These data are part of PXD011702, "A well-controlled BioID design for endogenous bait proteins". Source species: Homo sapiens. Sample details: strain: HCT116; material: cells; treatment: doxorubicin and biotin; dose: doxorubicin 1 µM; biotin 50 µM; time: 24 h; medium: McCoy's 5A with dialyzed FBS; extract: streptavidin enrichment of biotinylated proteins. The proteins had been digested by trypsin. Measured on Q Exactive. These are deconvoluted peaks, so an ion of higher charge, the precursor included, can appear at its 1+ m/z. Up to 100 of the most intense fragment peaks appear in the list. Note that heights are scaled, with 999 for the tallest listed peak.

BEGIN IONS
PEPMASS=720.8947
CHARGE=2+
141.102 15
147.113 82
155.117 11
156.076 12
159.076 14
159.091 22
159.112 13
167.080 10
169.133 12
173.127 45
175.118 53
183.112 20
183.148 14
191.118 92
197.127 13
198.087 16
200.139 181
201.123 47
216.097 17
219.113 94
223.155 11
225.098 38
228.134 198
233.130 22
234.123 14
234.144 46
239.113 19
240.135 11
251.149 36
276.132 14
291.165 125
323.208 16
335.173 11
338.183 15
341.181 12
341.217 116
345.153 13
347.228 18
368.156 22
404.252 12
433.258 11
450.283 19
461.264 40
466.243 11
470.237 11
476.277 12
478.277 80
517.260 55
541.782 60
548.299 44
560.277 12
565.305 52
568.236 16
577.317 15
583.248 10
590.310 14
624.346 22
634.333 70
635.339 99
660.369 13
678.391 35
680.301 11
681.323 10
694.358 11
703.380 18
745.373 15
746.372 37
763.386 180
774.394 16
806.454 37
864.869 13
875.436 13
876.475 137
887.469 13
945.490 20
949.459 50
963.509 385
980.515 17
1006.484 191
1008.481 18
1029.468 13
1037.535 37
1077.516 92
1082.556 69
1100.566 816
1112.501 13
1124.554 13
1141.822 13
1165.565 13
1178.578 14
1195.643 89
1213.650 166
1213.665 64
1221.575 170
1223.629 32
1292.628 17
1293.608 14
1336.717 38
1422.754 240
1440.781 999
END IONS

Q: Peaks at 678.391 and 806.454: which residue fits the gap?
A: The spacing comes out at 128.063. That corresponds to glutamine (Q), residue mass 128.059.

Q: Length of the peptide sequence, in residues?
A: It has 14 residues.

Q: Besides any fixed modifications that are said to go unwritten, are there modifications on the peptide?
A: No, there is none to report.

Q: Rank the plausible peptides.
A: NLLHSLQSSGIGSK [99%]

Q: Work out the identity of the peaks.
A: 147.113 (y1+); 234.144 (y2+); 291.165 (y3+); 404.252 (y4+); 548.299 (y6+); 635.339 (y7+); 763.386 (y8+); 876.475 (y9+); 963.509 (y10+); 1100.566 (y11+); 1213.650 (y12+); 228.134 (b2+); 341.217 (b3+); 478.277 (b4+); 565.305 (b5+); 678.391 (b6+); 806.454 (b7+); 980.515 (b9+); 1037.535 (b10+); 746.372 (y8-NH3+); 945.490 (y10-H2O+); 1082.556 (y11-H2O+); 541.782 (y11-H2O++); 1195.643 (y12-H2O+); 323.208 (b3-H2O+); 200.139 (a2+); 450.283 (a4+); 1440.781 (precursor+); 173.127 (int. SL-CO); 183.112 (int. SL-H2O); 198.087 (int. QS-H2O); 201.123 (int. SL); 216.097 (int. QS); 223.155 (int. LH-CO); 225.098 (int. HS); 251.149 (int. LH); 338.183 (int. LHS); 466.243 (int. HSLQ)